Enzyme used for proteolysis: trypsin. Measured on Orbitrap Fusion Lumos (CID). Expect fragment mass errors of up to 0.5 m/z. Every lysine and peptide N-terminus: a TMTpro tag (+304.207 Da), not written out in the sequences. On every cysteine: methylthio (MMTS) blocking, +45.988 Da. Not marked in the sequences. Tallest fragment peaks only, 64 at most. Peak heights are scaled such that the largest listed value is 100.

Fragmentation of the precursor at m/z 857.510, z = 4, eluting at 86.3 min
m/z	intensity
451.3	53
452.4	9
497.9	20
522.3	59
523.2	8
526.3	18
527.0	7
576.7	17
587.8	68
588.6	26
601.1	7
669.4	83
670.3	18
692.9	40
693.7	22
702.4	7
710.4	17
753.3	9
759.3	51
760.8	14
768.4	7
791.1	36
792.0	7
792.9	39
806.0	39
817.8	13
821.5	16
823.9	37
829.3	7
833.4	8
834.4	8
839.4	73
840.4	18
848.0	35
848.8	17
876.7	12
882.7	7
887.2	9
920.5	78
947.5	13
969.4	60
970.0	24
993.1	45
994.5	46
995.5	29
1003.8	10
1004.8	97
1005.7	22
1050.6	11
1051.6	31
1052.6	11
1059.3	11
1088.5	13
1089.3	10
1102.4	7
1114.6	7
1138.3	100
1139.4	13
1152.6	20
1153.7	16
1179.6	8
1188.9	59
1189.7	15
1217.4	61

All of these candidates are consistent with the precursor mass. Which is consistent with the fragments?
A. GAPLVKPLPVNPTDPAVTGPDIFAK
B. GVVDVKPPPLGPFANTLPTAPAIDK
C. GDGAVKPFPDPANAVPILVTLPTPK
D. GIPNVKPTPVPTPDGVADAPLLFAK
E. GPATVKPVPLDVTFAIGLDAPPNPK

The answer is A. Count of matched b and y ions: 20 for A, 4 for B, 3 for C, 8 for D and 3 for E.

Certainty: 99%
Ion assignments: 451.3 (y1), 452.4 (y1 M+1), 497.9 (y6++), 522.3 (y2), 523.2 (y2 M+1), 526.3 (y7++), 587.8 (b6++), 669.4 (y3), 670.3 (y3 M+1), 692.9 (b8++), 710.4 (y11++), 791.1 (b10++), 848.0 (b11++), 994.5 (y6), 995.5 (y6 M+1), 1004.8 (b14++), 1051.6 (y7), 1052.6 (y7 M+1), 1088.5 (b16++), 1138.3 (b17++), 1152.6 (y8), 1153.7 (y8 M+1), 1179.6 (b18-H2O++), 1188.9 (b18++), 1217.4 (b19++)